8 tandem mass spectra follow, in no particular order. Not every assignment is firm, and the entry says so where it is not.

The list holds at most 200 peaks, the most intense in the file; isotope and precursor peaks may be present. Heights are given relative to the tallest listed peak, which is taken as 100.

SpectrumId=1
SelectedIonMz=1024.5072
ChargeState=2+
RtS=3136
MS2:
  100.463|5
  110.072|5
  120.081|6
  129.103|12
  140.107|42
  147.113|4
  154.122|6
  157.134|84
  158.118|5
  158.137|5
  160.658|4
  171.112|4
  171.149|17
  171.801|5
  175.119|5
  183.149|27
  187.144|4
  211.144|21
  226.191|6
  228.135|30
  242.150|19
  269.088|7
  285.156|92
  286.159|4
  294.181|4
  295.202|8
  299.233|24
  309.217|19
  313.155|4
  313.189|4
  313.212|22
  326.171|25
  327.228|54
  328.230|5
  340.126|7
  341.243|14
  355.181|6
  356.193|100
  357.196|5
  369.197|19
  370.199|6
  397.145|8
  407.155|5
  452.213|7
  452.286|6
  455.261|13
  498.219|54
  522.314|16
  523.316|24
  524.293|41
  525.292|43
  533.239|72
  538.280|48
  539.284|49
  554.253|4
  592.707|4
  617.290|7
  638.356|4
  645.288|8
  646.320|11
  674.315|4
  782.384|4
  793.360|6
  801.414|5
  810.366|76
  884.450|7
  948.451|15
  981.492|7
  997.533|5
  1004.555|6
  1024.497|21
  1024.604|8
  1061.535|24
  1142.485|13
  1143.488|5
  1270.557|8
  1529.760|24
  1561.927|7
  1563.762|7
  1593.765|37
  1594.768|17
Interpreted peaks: 147.11 y1 +K, 533.24 y4 +PC(cam)E, 646.32 y5 +I, 793.36 y6 +M(ox), 1142.49 y9 +GEY, 1593.77 y13, 228.14 b2 +(carb)-AI, 285.16 b3 +G, 356.19 b4 +A, 455.26 b5 +V, 129.10 y1-H2O, 1529.76 y13-CH4SO, 242.15 int IGA, 452.29 int PLIQ, 286.16 b3 isotope, 357.20 b4 isotope, 1143.49 y9 isotope, 1594.77 y13 isotope
Likeliest peptide: (carb)-AIGAVPLIQGEYM(ox)IPC(cam)EK 90%
Modifications: carbamylation on the N-terminus, oxidation on M13 and carbamidomethylation on C16
Elemental formula: C90H146N22O28S2
Explained intensity: 32%
Precursor neutral mass: 2047.000 Da
Residues the ladder does not order: A1-I2, P6-Q9, G10-Y12, P15-E17

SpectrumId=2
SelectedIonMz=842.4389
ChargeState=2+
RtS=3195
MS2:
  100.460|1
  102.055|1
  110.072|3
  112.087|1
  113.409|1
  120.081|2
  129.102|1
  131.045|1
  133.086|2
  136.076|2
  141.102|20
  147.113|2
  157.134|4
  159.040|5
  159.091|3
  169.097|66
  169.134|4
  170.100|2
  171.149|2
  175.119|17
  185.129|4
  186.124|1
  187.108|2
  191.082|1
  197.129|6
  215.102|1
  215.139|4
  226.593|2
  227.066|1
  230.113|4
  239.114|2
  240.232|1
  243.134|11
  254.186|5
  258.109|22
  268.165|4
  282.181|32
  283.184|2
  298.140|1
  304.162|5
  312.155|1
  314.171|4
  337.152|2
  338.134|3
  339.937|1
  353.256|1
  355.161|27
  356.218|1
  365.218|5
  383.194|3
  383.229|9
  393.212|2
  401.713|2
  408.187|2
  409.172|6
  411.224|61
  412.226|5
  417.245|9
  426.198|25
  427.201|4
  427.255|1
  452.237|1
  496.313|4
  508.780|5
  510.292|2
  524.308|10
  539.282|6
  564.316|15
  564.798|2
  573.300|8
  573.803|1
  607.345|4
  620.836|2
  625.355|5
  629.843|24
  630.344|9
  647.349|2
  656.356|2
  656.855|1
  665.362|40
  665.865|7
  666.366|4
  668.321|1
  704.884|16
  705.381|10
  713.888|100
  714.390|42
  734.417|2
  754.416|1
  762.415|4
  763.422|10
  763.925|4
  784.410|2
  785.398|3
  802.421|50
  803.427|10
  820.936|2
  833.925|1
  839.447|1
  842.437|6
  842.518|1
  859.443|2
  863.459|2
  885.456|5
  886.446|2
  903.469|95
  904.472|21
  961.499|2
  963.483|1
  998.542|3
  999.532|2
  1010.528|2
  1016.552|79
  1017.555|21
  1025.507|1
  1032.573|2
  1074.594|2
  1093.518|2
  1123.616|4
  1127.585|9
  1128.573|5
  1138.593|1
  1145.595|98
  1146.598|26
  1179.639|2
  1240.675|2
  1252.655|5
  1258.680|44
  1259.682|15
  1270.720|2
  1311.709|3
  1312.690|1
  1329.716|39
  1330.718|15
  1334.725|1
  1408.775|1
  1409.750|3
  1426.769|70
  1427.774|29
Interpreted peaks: 175.12 y1 +R, 304.16 y2 +E, 417.25 y3 +L, 564.32 y4 +F, 665.36 y5 +T, 802.42 y6 +H, 903.47 y7 +T, 452.24 y7²⁺, 1016.55 y8 +I, 508.78 y8²⁺, 1145.60 y9 +E, 573.30 y9²⁺, 1258.68 y10 +L, 629.84 y10²⁺, 1329.72 y11 +A, 1426.77 y12 +P, 713.89 y12²⁺, 763.42 y13²⁺ +V, 159.04 b1 +(carb)-D, 258.11 b2 +V, 355.16 b3 +P, 426.20 b4 +A, 539.28 b5 +L, 668.32 b6 +E, 647.35 y5-H2O, 784.41 y6-H2O, 785.40 y6-NH3, 885.46 y7-H2O, 886.45 y7-NH3, 998.54 y8-H2O, 999.53 y8-NH3, 1127.59 y9-H2O, 1128.57 y9-NH3, 1240.68 y10-H2O, 620.84 y10-H2O²⁺, 1311.71 y11-H2O, 1312.69 y11-NH3, 656.36 y11-H2O²⁺, 1409.75 y12-NH3, 704.88 y12-H2O²⁺, 754.42 y13-H2O²⁺, 337.15 b3-H2O, 408.19 b4-H2O, 131.05 a1, 230.11 a2, 833.93 parent-NH3²⁺, 842.44 parent²⁺, 141.10 int PA-CO, 157.13 int AL-CO, 169.10 int PA, 169.13 int VP-CO, 185.13 int AL, 197.13 int VP, 215.14 int IT, 239.11 int TH, 243.13 int LE, 268.17 int VPA, 282.18 int PAL, 314.17 int ALE, 356.22 int LEI, 411.22 int PALE, 427.26 int ALEI, 524.31 int PALEI, 625.36 int PALEIT, 102.06 immonium E, 110.07 immonium H, 112.09 immonium R-NH3, 120.08 immonium F, 170.10 int PA isotope, 283.18 int PAL isotope, 412.23 int PALE isotope, 427.20 b4 isotope, 573.80 y9²⁺ isotope, 630.34 y10²⁺ isotope, 656.86 y11-H2O²⁺ isotope, 666.37 y5 isotope, 705.38 y12-H2O²⁺ isotope, 714.39 y12²⁺ isotope, 763.93 y13²⁺ isotope, 803.43 y6 isotope, 904.47 y7 isotope, 1017.56 y8 isotope, 1146.60 y9 isotope, 1259.68 y10 isotope, 1330.72 y11 isotope, 1427.77 y12 isotope
Likeliest peptide: (carb)-DVPALEITHTFLER 90%
Modifications: carbamylation on the N-terminus
Elemental formula: C75H118N20O24
Explained intensity: 92%
From protein: Amine oxidase [flavin-containing] A (Maoa, Q64133)
Precursor neutral mass: 1682.863 Da
Residues the ladder does not order: none

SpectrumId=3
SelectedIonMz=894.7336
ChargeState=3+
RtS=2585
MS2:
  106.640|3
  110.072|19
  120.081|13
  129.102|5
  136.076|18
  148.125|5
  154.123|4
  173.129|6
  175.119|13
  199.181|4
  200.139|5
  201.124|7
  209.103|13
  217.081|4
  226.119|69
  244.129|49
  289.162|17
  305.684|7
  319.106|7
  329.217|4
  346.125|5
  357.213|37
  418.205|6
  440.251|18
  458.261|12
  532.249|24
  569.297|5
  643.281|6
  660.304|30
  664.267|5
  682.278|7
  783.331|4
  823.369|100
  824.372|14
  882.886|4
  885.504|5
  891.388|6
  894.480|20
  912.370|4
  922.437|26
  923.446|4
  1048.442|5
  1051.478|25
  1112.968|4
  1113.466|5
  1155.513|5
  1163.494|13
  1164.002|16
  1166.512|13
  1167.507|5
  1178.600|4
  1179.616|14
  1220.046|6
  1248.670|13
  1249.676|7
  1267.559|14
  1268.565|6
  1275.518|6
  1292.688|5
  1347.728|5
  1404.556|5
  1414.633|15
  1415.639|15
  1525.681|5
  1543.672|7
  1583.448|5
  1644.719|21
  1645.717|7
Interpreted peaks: 175.12 y1 +R, 289.16 y2 +N, 418.21 y3 +E, 532.25 y4 +N, 660.30 y5 +Q, 823.37 y6 +Y, 922.44 y7 +V, 1051.48 y8 +E, 1166.51 y9 +D, 1267.56 y10 +T, 1414.63 y11 +F, 1543.67 y12 +E, 1644.72 y13 +T, 891.39 y14²⁺ +H, 1048.44 y18²⁺, 1112.97 y19²⁺ +E, 1163.49 y20²⁺ +T, 1220.05 y21²⁺ +L, 244.13 b2 +(carb)-SL, 357.21 b3 +L, 458.26 b4 +T, 1415.64 b13, 643.28 y5-NH3, 1525.68 y12-H2O, 882.89 y14-NH3²⁺, 226.12 b2-H2O, 440.25 b4-H2O, 569.30 b5-H2O, 329.22 a3, 217.08 int TD, 346.13 int TDE, 110.07 immonium H, 120.08 immonium F, 136.08 immonium Y, 824.37 y6 isotope, 923.45 y7 isotope, 1113.47 y19²⁺ isotope, 1164.00 y20²⁺ isotope, 1167.51 y9 isotope, 1268.57 y10 isotope, 1645.72 y13 isotope
Likeliest peptide: (carb)-SLLTEADAGHTEFTDEVYQNENR 90%
Modifications: carbamylation on the N-terminus
Elemental formula: C112H168N32O45
Explained intensity: 79%
From protein: Myoferlin (Myof, Q69ZN7)
Precursor neutral mass: 2681.179 Da
Residues the ladder does not order: S1-L2, A6-G9

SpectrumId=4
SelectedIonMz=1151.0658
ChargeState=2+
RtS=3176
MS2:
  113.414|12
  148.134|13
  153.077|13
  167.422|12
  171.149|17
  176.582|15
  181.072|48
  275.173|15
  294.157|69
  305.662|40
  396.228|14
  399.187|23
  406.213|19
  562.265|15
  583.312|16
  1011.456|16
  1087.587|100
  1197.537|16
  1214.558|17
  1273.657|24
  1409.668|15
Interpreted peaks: 275.17 y3 +GAK, 406.21 y4 +M, 1087.59 y11, 1273.66 y12 +W, 181.07 b1 +(carb)-H, 294.16 b2 +L, 1214.56 b10, 1011.46 b9-NH3, 1197.54 b10-NH3, 153.08 a1, 399.19 int PTAE, 583.31 int PTAEIA
Likeliest peptide: (carb)-HLLGDTNYAWPTAEIAVMGAK 40%
Precursor neutral mass: 2300.117 Da

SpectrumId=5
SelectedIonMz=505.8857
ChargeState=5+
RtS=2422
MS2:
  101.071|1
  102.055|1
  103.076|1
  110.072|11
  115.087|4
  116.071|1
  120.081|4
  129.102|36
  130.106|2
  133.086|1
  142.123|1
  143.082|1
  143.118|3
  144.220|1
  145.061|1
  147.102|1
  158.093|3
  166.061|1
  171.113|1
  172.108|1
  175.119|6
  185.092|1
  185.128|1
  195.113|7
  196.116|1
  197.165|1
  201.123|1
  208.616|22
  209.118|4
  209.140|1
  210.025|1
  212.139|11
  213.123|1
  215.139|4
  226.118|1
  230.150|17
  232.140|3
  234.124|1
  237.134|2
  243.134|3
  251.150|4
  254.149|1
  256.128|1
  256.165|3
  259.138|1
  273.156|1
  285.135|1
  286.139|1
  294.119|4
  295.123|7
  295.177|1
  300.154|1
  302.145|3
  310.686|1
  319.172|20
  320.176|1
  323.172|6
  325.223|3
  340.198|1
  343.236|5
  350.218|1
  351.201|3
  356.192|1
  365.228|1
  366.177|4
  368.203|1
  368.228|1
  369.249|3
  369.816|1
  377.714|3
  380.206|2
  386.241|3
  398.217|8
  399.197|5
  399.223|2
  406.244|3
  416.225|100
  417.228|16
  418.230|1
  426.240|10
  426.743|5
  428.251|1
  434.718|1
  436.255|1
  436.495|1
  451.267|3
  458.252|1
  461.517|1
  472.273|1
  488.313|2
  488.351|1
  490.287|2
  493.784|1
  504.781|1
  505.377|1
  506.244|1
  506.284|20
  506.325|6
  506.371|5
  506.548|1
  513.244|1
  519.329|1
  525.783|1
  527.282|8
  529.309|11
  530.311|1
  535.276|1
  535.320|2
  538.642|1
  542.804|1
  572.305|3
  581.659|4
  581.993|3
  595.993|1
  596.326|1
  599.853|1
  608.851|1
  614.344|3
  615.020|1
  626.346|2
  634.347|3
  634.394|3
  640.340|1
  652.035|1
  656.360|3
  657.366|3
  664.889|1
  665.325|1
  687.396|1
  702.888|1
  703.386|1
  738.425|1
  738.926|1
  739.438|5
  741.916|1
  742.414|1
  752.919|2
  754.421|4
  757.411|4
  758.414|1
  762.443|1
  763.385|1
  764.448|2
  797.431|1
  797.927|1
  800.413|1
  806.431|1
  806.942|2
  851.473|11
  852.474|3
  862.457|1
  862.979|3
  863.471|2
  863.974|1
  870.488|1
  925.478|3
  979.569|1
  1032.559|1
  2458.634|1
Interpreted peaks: 175.12 y1 +R, 232.14 y2 +G, 319.17 y3 +S, 416.23 y4 +P, 208.62 y4²⁺, 529.31 y5 +L, 657.37 y6 +Q, 754.42 y7 +P, 377.71 y7²⁺, 851.47 y8 +P, 426.24 y8²⁺, 979.57 y9 +K, 490.29 y9²⁺, 664.89 y12²⁺ +IHV, 738.43 y13²⁺ +F, 614.34 y16³⁺ +DIH, 652.04 y17³⁺ +L, 145.06 b1 +(carb)-T, 273.16 b2 +K, 386.24 b3 +I, 572.31 b5 +EG, 800.41 b7 +LD, 525.78 b9²⁺ +IH, 158.09 y1-NH3, 302.15 y3-NH3, 398.22 y4-H2O, 399.20 y4-NH3, 640.34 y6-NH3, 256.13 b2-NH3, 368.23 b3-H2O, 143.12 int GL-CO, 171.11 int GL, 185.09 int PS, 195.11 int PP, 209.14 int HV-CO, 215.14 int IE-CO, 226.12 int PQ, 237.13 int HV, 243.13 int IE, 251.15 int IH, 285.14 int HF, 286.14 int GLD, 300.15 int IEG, 323.17 int PPQ, 325.22 int VKP, 350.22 int IHV, 365.23 int HVK, 366.18 int DIH, 399.22 int GLDI, 428.25 int KIEG, 436.26 int PPQL, 451.27 int KPPQ, 513.24 int DIHF, 535.28 int HFIH, 101.07 immonium Q, 102.06 immonium E, 110.07 immonium H, 120.08 immonium F, 196.12 int PP isotope, 209.12 y4²⁺ isotope, 320.18 y3 isotope, 417.23 y4 isotope, 418.23 y4 2nd isotope, 426.74 y8²⁺ isotope, 530.31 y5 isotope, 738.93 y13²⁺ isotope, 852.47 y8 isotope
Likeliest peptide: (carb)-TKIEGLDIHFIHVKPPQLPSGR 60%
Precursor neutral mass: 2524.392 Da

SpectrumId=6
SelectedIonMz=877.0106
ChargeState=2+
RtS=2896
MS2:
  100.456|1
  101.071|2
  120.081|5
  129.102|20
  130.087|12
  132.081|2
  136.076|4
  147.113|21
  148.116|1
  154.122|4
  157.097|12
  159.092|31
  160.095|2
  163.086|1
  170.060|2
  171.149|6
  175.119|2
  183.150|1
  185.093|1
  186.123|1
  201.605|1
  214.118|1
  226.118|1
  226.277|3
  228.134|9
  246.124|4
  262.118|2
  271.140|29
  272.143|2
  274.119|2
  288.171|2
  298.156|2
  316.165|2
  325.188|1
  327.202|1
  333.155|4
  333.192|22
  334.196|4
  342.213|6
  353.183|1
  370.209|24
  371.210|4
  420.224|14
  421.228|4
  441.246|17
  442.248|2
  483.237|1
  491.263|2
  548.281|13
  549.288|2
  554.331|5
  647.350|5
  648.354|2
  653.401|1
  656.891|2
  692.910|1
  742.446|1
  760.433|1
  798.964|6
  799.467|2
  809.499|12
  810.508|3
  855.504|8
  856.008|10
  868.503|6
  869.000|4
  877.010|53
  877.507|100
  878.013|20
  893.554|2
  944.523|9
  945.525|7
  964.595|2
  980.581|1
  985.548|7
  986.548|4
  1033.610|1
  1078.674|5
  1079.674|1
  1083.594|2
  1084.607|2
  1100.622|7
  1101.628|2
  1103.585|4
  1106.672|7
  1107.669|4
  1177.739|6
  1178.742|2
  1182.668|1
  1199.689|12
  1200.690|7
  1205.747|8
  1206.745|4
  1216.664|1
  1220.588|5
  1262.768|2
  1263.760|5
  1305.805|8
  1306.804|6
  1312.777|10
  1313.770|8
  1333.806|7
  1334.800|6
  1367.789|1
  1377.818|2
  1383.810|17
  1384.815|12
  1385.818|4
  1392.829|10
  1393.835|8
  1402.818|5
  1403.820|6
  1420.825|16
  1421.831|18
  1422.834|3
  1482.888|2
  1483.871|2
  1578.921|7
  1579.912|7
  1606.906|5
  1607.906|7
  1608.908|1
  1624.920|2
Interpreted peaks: 147.11 y1 +K, 333.19 y2 +W, 420.22 y3 +S, 491.26 y4 +A, 548.28 y5 +G, 647.35 y6 +V, 760.43 y7 +I, 944.52 y9 +PS, 1100.62 y10 +R, 1199.69 y11 +V, 1312.78 y12 +I, 656.89 y12²⁺, 1383.81 y13 +A, 1482.89 y14 +V, 798.96 y15²⁺ +N, 157.10 b1 +(carb)-L, 271.14 b2 +N, 370.21 b3 +V, 441.25 b4 +A, 554.33 b5 +I, 653.40 b6 +V, 809.50 b7 +R, 1106.67 b10 +PSI, 1205.75 b11 +V, 1262.77 b12 +G, 1333.81 b13 +A, 1420.83 b14 +S, 1606.91 b15 +W, 130.09 y1-NH3, 316.17 y2-NH3, 1083.59 y10-NH3, 1182.67 y11-NH3, 1578.92 y15-H2O, 353.18 b3-NH3, 1402.82 b14-H2O, 129.10 a1, 342.21 a3, 1078.67 a10, 1177.74 a11, 1305.81 a13, 1392.83 a14, 868.50 parent-NH3²⁺, 877.01 parent²⁺, 185.09 int PS, 186.12 int NV-CO, 214.12 int NV, 228.13 int VGA, 246.12 int SW-CO, 274.12 int SW, 159.09 immonium W, 148.12 y1 isotope, 160.10 immonium W isotope, 272.14 b2 isotope, 334.20 y2 isotope, 371.21 b3 isotope, 421.23 y3 isotope, 442.25 b4 isotope, 549.29 y5 isotope, 648.35 y6 isotope, 799.47 y15²⁺ isotope, 810.51 b7 isotope, 869.00 parent-NH3²⁺ isotope, 877.51 parent²⁺ isotope, 878.01 parent²⁺ 2nd isotope, 945.53 y9 isotope, 1079.67 a10 isotope, 1084.61 y10-NH3 isotope, 1101.63 y10 isotope, 1107.67 b10 isotope, 1178.74 a11 isotope, 1200.69 y11 isotope, 1206.75 b11 isotope, 1306.80 a13 isotope, 1313.77 y12 isotope, 1334.80 b13 isotope, 1384.82 y13 isotope, 1385.82 y13 2nd isotope, 1393.84 a14 isotope, 1403.82 b14-H2O isotope, 1421.83 b14 isotope, 1422.83 b14 2nd isotope, 1579.91 y15-H2O isotope, 1607.91 b15 isotope, 1608.91 b15 2nd isotope
Likeliest peptide: (carb)-LNVAIVRPSIVGASWK 90%
Modifications: carbamylation on the N-terminus
Elemental formula: C80H133N23O21
Explained intensity: 88%
From protein: Fatty acyl-CoA reductase 1 (Far1, Q922J9)
Precursor neutral mass: 1752.007 Da
Residues the ladder does not order: P8-S9

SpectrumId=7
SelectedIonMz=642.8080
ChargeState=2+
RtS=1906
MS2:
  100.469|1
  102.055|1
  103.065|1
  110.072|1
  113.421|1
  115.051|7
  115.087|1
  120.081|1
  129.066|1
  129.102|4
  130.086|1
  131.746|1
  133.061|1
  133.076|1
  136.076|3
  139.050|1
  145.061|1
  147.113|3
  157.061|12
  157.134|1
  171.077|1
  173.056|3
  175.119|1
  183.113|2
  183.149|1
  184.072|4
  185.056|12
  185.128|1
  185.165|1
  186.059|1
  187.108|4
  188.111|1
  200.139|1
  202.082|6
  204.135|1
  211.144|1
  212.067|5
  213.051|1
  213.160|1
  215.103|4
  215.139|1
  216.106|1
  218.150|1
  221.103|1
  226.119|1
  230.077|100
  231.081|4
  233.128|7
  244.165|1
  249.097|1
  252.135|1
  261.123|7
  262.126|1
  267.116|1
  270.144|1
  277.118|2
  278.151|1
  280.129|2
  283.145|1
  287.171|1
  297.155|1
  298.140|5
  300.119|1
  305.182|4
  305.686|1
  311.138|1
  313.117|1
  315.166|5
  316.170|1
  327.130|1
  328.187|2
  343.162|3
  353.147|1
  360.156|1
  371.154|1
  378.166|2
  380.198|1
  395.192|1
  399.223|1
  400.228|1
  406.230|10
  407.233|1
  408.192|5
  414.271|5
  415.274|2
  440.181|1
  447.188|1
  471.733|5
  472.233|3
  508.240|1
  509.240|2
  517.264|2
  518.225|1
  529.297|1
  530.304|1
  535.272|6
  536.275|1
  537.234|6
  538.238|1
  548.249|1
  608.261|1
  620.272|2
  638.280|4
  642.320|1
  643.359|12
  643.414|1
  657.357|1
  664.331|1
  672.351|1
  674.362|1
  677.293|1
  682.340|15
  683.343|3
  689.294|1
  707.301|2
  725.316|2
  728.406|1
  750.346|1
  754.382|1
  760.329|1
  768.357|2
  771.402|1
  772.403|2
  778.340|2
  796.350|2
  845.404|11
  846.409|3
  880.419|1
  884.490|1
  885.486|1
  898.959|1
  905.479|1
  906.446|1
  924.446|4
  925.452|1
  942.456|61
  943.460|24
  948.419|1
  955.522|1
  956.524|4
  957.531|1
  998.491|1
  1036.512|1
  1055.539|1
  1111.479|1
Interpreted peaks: 147.11 y1 +K, 218.15 y2 +A, 305.18 y3 +S, 406.23 y4 +T, 535.27 y5 +E, 682.34 y6 +F, 845.40 y7 +Y, 942.46 y8 +P, 471.73 y8²⁺, 1055.54 y9 +I, 230.08 b2 +NN(deam), 343.16 b3 +I, 750.35 b6 +PYF, 129.10 y1-H2O, 130.09 y1-NH3, 200.14 y2-H2O, 287.17 y3-H2O, 517.26 y5-H2O, 664.33 y6-H2O, 924.45 y8-H2O, 212.07 b2-H2O, 213.05 b2-NH3, 202.08 a2, 315.17 a3, 183.15 int IP-CO, 211.14 int IP, 233.13 int PY-CO, 261.12 int PY, 277.12 int FE, 283.15 int YF-CO, 311.14 int YF, 360.16 int FET-H2O, 378.17 int FET, 408.19 int PYF, 440.18 int YFE, 537.23 int PYFE, 638.28 int PYFET, 725.32 int PYFETS, 102.06 immonium E, 120.08 immonium F, 136.08 immonium Y, 231.08 b2 isotope, 262.13 int PY isotope, 316.17 a3 isotope, 407.23 y4 isotope, 472.23 y8²⁺ isotope, 536.28 y5 isotope, 538.24 int PYFE isotope, 683.34 y6 isotope, 846.41 y7 isotope, 925.45 y8-H2O isotope, 943.46 y8 isotope
Likeliest peptide: NN(deam)IPYFETSAK 65%; or N(deam)NIPYFETSAK 35%
From protein: Ras-related protein Rab-7a (Rab7a, P51150)
Precursor neutral mass: 1283.601 Da

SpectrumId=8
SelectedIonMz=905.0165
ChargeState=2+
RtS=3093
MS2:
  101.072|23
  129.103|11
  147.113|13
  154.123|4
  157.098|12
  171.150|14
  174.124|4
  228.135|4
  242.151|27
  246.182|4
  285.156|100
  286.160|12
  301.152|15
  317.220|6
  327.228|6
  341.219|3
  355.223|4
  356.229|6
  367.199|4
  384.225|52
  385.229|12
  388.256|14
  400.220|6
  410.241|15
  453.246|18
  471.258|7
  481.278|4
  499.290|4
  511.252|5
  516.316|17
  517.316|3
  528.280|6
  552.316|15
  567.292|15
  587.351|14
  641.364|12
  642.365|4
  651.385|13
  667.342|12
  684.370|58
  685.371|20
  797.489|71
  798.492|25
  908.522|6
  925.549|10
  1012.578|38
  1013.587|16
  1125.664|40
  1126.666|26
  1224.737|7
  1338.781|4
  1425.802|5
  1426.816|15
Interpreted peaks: 147.11 y1 +K, 246.18 y2 +V, 317.22 y3 +A, 388.26 y4 +A, 516.32 y5 +Q, 587.35 y6 +A, 797.49 y8 +PL, 925.55 y9 +Q, 1012.58 y10 +S, 1125.66 y11 +L, 1224.74 y12 +V, 1338.78 y13 +N, 1425.80 y14 +S, 157.10 b1 +(carb)-L, 285.16 b2 +Q, 384.23 b3 +V, 471.26 b4 +S, 684.37 b6 +NV, 499.29 y5-NH3, 908.52 y9-NH3, 367.20 b3-NH3, 453.25 b4-H2O, 567.29 b5-H2O, 667.34 b6-NH3, 129.10 a1, 356.23 a3, 228.14 int QV, 242.15 int AAV, 301.15 int VSN, 400.22 int VSNV, 410.24 int QPLA, 481.28 int PLAQA, 552.32 int PLAQAA, 101.07 immonium Q, 286.16 b2 isotope, 385.23 b3 isotope, 517.32 y5 isotope, 685.37 b6 isotope, 798.49 y8 isotope, 1013.59 y10 isotope, 1126.67 y11 isotope
Likeliest peptide: (carb)-LQVSNVLSQPLAQAAVK 90%
Modifications: carbamylation on the N-terminus
Elemental formula: C79H137N23O25
Explained intensity: 90%
From protein: Dolichyl-diphosphooligosaccharide--protein glycosyltransferase subunit 2 (Rpn2, Q9DBG6)
Precursor neutral mass: 1808.018 Da
Residues the ladder does not order: P10-L11

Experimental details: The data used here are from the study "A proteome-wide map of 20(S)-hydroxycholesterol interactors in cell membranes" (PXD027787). This one is from Mus musculus. The sample: strain: NIH3T3; material: cell lysate; extract: biotinylated 20(S)-hydroxycholesterol probe pulldown. Protein cleavage by trypsin. Precursor fragmentation: HCD.